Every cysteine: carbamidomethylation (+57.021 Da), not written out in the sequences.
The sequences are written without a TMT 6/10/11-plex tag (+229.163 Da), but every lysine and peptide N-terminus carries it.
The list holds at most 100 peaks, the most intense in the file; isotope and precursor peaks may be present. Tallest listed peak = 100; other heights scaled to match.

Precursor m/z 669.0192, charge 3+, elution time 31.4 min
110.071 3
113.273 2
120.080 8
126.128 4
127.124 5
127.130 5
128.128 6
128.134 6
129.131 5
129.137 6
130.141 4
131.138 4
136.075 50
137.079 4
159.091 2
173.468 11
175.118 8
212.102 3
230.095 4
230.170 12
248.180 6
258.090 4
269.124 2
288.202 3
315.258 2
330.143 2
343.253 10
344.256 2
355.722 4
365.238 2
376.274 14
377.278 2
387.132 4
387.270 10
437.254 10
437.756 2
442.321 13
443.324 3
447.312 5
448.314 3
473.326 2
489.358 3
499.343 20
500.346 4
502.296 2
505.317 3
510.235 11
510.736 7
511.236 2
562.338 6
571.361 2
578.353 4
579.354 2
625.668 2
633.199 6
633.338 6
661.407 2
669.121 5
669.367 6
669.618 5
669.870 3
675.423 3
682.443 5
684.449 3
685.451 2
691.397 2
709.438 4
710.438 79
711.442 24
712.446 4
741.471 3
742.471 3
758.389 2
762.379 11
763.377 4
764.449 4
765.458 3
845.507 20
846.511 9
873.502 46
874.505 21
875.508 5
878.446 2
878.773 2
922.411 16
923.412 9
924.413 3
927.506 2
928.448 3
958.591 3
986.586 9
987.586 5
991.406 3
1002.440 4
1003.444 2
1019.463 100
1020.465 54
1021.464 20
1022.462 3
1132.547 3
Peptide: IVGPNYLPCEMDVLR
How sure: confident
PTMs: only the fixed ones
Molecular formula: C86[13C]4H146N21[15N]O25S2
Matched intensity: 81%
Backbone bonds with an ion: 13 of 14
Protein: Guanine nucleotide-binding protein alpha-3 subunit (CTHT_0039140, G0S3W7)
Residues: 165-179
Observed mass: 2004.036 Da
What each peak is: 175.118 = y1 +R, 288.202 = y2 +L, 387.270 = y3 +V, 502.296 = y4 +D, 633.338 = y5 +M, 762.379 = y6 +E, 922.411 = y7 +C, 1019.463 = y8 +P, 510.235 = y8++, 1132.547 = y9 +L, 343.253 = b1 +I, 442.321 = b2 +V, 499.343 = b3 +G, 710.438 = b5 +PN, 873.502 = b6 +Y, 986.586 = b7 +L, 1002.440 = y8-NH3, 315.258 = a1, 682.443 = a5, 845.507 = a6, 958.591 = a7, 212.102 = int. PN, 230.095 = int. PC-CO, 258.090 = int. PC, 269.124 = int. GPN, 387.132 = int. PCE, 633.199 = int. PCEMD, 136.075 = immonium Y, 230.170 = tag ion, 126.128 = reporter ion, 127.124 = reporter ion, 127.130 = reporter ion, 128.128 = reporter ion, 128.134 = reporter ion, 129.131 = reporter ion, 129.137 = reporter ion, 130.141 = reporter ion, 131.138 = reporter ion, 137.079 = immonium Y isotope, 344.256 = b1 isotope, 443.324 = b2 isotope, 500.346 = b3 isotope, 510.736 = y8++ isotope, 511.236 = y8++ 2nd isotope, 711.442 = b5 isotope, 712.446 = b5 2nd isotope, 763.377 = y6 isotope, 846.511 = a6 isotope, 874.505 = b6 isotope, 875.508 = b6 2nd isotope, 923.412 = y7 isotope, 924.413 = y7 2nd isotope, 987.586 = b7 isotope, 1003.444 = y8-NH3 isotope, 1020.465 = y8 isotope, 1021.464 = y8 2nd isotope, 1022.462 = y8 3rd isotope
Looks chimeric with: IVEIGPADTLSVMAK/3 at m/z 668.06, with 376.274 = y1, 447.312 = y2, 571.361 = b3, 578.353 = y3, 684.449 = b4, 741.471 = b5, 764.449 = y5

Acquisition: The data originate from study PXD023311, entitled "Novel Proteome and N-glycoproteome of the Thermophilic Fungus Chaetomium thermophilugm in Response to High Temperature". The sample derives from Thermochaetoides thermophila. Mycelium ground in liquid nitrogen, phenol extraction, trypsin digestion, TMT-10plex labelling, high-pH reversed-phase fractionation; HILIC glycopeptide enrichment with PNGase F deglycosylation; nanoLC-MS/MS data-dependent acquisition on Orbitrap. Experimental condition: strain: CGMCC 3.17990; material: mycelium; medium: CCM medium; time: 3 days growth; temperature: 30, 50 and 55 °C mixed in one TMT set; fraction: 9. Proteolytic enzyme: trypsin. Fragmentation: HCD; instrument: Q Exactive Plus.